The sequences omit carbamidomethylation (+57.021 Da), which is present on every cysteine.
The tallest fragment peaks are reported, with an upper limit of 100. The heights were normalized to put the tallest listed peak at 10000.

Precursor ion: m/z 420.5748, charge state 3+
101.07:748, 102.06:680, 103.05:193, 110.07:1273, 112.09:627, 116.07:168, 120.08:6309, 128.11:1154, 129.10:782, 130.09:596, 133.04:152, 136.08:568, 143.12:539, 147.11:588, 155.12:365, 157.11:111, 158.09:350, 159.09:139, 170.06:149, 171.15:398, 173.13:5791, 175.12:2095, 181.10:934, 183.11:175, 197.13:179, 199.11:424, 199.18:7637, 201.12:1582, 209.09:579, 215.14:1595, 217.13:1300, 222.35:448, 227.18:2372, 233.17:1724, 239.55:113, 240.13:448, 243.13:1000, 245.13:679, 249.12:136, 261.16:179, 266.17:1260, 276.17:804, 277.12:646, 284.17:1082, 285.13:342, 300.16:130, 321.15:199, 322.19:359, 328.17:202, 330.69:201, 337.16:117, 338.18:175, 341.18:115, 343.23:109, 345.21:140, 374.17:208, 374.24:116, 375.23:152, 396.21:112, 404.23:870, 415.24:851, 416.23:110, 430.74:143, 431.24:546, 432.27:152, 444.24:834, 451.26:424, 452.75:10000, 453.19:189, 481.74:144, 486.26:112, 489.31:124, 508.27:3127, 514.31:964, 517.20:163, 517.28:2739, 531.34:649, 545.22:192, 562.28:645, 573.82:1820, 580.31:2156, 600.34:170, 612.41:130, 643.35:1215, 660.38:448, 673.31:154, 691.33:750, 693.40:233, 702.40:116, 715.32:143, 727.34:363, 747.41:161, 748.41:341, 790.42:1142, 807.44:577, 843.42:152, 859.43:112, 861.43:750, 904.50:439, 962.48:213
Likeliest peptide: LLEPFEVRTR
Conf.: firm
Close rivals: -
Calculated mass: 1258.7034 Da | Precursor error: -0.6 ppm | From protein: Protein THEM6 (THEM6, Q8WUY1) | Measured neutral mass: 1258.703 Da
Ions assigned: y1 (175.12), y2 (276.17), y3 (432.27), y4 (531.34), y4²⁺ (266.17), y5 (660.38), y5²⁺ (330.69), y6 (807.44), y6²⁺ (404.23), y7 (904.50), y7²⁺ (452.75), y8²⁺ (517.28), y9²⁺ (573.82), b2 (227.18), b5 (600.34), y1-H2O (157.11), y1-NH3 (158.09), y3-NH3 (415.24), y4-NH3 (514.31), y5-NH3 (643.35), y5-NH3²⁺ (322.19), y6-NH3 (790.42), y7-NH3²⁺ (444.24), y8-H2O²⁺ (508.27), a2 (199.18), internal LE-CO (215.14), internal PF-CO (217.13), internal LE (243.13), internal PF (245.13), internal FE-CO (249.12), internal FE (277.12), internal EPF (374.17), immonium E (102.06), immonium R-NH3 (112.09), immonium F (120.08)

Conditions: Taxonomy: Homo sapiens. Sample details: material: colon tissue; method: LC-MS/MS, Q Exactive HF. Protease: trypsin. The experiment used HCD for fragmentation.